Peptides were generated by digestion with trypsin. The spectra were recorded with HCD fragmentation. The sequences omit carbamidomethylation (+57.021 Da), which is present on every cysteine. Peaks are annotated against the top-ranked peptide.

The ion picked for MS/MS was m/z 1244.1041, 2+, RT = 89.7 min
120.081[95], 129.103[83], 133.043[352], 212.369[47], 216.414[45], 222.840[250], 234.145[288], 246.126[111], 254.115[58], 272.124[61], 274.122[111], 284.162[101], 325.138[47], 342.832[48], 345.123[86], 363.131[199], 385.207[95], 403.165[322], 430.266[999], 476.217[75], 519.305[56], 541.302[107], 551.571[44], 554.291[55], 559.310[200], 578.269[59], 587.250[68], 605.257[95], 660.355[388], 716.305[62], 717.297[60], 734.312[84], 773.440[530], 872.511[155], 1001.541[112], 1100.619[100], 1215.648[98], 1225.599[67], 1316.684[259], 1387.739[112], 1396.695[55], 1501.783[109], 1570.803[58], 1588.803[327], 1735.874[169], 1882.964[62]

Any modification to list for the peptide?
No modification to report.

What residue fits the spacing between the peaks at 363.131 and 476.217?
A gap of 113.086 fits leucine or isoleucine (L/I), residue mass 113.084.

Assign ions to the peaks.
imm F (120.081), y1-H2O (129.103), imm C(cam) (133.043), y2 (234.145), internal-CL-CO (246.126), internal-CL (274.122), internal-PVS (284.162), b3-H2O (345.123), b3 (363.131), internal-CLE (403.165), y4 (430.266), b4 (476.217), y5-H2O (541.302), y5 (559.310), b5-H2O (587.250), b5 (605.257), y6 (660.355), b6-H2O (734.312), y7 (773.440), y8 (872.511), y9 (1001.541), y10 (1100.619), y11 (1215.648), y12 (1316.684), y13 (1387.739), y14 (1501.783), y15-H2O (1570.803), y15 (1588.803), y16 (1735.874), y17 (1882.964)

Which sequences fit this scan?
TTCLEFFSNATDVEVLTEPVSK
Confidence: firm, 99%